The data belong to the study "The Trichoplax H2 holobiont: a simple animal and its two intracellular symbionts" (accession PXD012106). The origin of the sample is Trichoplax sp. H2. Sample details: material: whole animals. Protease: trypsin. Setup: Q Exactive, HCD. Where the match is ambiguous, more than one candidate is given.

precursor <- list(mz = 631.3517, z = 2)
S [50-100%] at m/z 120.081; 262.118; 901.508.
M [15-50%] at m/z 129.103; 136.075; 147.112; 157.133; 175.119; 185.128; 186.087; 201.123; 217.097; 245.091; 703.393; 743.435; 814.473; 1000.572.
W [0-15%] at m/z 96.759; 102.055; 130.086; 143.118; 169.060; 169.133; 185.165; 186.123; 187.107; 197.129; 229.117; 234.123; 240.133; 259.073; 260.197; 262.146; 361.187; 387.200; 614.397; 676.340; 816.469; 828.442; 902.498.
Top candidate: FNVSAEVINLR, high, 99%
Molecular formula: C56H92N16O17 | Calculated mass: 1260.6826 Da | Error: +4.9 ppm | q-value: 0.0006 | Protein: Pyruvate dehydrogenase E1 component subunit beta (TRIADDRAFT_37016, B3RI95) | Location: 218-228
Peak assignments:
102.055,immonium E
120.081,immonium F
175.119,y1
187.107,int(VS)
201.123,int(EV-CO)
229.117,int(EV)
234.123,a2
245.091,b2-NH3
262.118,b2
361.187,b3
614.397,y5
743.435,y6
814.473,y7
901.508,y8
1000.572,y9